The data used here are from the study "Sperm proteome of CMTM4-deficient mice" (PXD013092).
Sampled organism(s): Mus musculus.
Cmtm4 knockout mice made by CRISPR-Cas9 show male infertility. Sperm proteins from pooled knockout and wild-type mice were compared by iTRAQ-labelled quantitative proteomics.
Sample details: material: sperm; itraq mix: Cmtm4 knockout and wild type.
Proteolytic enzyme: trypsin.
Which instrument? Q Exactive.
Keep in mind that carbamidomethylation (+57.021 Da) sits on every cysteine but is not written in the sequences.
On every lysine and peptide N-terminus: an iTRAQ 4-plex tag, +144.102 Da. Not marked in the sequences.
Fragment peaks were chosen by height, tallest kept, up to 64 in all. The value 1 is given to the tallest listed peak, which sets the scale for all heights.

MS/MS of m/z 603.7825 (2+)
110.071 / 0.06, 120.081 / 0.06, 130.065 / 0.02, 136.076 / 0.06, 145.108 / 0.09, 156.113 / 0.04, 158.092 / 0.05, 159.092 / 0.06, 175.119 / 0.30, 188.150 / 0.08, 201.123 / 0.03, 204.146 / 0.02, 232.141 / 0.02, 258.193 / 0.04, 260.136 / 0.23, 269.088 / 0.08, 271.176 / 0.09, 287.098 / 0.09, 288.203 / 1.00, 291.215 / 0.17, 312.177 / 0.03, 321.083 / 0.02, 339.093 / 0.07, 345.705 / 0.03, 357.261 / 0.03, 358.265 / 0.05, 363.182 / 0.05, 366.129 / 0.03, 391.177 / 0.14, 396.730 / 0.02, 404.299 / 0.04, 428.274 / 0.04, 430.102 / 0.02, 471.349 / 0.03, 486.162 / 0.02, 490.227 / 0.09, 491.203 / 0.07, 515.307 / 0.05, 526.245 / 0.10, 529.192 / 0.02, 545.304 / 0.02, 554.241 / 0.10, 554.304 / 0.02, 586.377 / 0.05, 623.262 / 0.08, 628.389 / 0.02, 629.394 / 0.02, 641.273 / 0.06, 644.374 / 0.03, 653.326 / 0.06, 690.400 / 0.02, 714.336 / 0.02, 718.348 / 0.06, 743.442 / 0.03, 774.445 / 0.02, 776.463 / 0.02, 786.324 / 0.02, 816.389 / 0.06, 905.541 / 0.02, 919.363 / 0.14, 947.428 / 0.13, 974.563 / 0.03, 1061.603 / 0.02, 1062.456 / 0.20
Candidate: DMYSYDIR
Certainty: 99%
Also possible: nothing close
Molecular formula: C50[13C]3H79N12[15N]O17S; Precursor error: -0.3 ppm; Matched intensity: 59%; Backbone bonds with an ion: 6 of 7; Species: Mus musculus; Measured neutral mass: 1205.550 Da; Stretches of unproven order: Y5-D6
Assigned peaks:
110.071 / 0.06 ?, 120.081 / 0.06 ?, 130.065 / 0.02 ?, 136.076 / 0.06 imm. Y, 145.108 / 0.09 intact tag, 156.113 / 0.04 ?, 158.092 / 0.05 y(1)-NH3, 159.092 / 0.06 ?, 175.119 / 0.30 y(1), 188.150 / 0.08 ?, 201.123 / 0.03 ?, 204.146 / 0.02 ?, 232.141 / 0.02 a(1), 258.193 / 0.04 ?, 260.136 / 0.23 b(1), 269.088 / 0.08 ?, 271.176 / 0.09 y(2)-NH3, 287.098 / 0.09 ?, 288.203 / 1.00 y(2), 291.215 / 0.17 ?, 312.177 / 0.03 ?, 321.083 / 0.02 ?, 339.093 / 0.07 ?, 345.705 / 0.03 ?, 357.261 / 0.03 ?, 358.265 / 0.05 ?, 363.182 / 0.05 a(2), 366.129 / 0.03 internal SYD, 391.177 / 0.14 b(2), 396.730 / 0.02 ?, 404.299 / 0.04 ?, 428.274 / 0.04 ?, 430.102 / 0.02 ?, 471.349 / 0.03 ?, 486.162 / 0.02 ?, 490.227 / 0.09 ?, 491.203 / 0.07 ?, 515.307 / 0.05 ?, 526.245 / 0.10 a(3), 529.192 / 0.02 internal YSYD, 545.304 / 0.02 ?, 554.241 / 0.10 b(3), 554.304 / 0.02 ?, 586.377 / 0.05 ?, 623.262 / 0.08 b(4)-H2O, 628.389 / 0.02 ?, 629.394 / 0.02 ?, 641.273 / 0.06 b(4), 644.374 / 0.03 ?, 653.326 / 0.06 y(5), 690.400 / 0.02 ?, 714.336 / 0.02 ?, 718.348 / 0.06 ?, 743.442 / 0.03 ?, 774.445 / 0.02 ?, 776.463 / 0.02 ?, 786.324 / 0.02 b(5)-H2O, 816.389 / 0.06 y(6), 905.541 / 0.02 ?, 919.363 / 0.14 b(6), 947.428 / 0.13 y(7), 974.563 / 0.03 ?, 1061.603 / 0.02 ?, 1062.456 / 0.20 ?